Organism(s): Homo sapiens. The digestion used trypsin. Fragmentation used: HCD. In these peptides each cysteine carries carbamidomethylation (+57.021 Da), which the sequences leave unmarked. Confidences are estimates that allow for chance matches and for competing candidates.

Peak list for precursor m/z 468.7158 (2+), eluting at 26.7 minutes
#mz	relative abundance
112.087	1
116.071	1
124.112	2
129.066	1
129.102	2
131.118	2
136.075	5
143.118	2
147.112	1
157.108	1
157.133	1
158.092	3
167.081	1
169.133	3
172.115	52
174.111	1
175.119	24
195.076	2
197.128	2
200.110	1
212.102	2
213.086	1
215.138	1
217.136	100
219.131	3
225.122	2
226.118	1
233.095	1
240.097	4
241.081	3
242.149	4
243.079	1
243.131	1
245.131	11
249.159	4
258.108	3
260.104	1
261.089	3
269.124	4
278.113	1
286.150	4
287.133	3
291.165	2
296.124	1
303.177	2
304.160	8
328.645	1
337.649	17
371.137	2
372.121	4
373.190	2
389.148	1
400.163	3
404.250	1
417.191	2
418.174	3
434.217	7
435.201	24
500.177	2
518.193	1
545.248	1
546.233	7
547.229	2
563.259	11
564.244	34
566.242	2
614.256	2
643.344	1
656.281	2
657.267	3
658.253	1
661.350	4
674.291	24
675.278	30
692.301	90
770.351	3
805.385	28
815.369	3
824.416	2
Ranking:
* MLQEMQ[Deamidated]R 0.99
Calculated monoisotopic mass: 935.4205 Da
Precursor error: -3.7 ppm
Explained intensity: 72%
Protein: Guanylate-binding protein 1 (GBP1, P32455)
Location: 505-511
Neutral mass: 935.417 Da
Peak assignments: 175.119 (y1), 304.160 (y2), 435.201 (y3), 564.244 (y4), 692.301 (y5), 805.385 (y6), 245.131 (b2), 373.190 (b3), 157.108 (y1-H2O), 158.092 (y1-NH3), 286.150 (y2-H2O), 287.133 (y2-NH3), 417.191 (y3-H2O), 418.174 (y3-NH3), 546.233 (y4-H2O), 674.291 (y5-H2O), 675.278 (y5-NH3), 337.649 (y5-H2O^2), 217.136 (a2), 233.095 (int. EM-CO), 240.097 (int. QE-H2O), 242.149 (int. LQ), 243.079 (int. EM-H2O), 258.108 (int. QE), 261.089 (int. EM), 371.137 (int. QEM-H2O), 389.148 (int. QEM), 518.193 (int. QEMQ[Deamidated]), 112.087 (imm(R-NH3))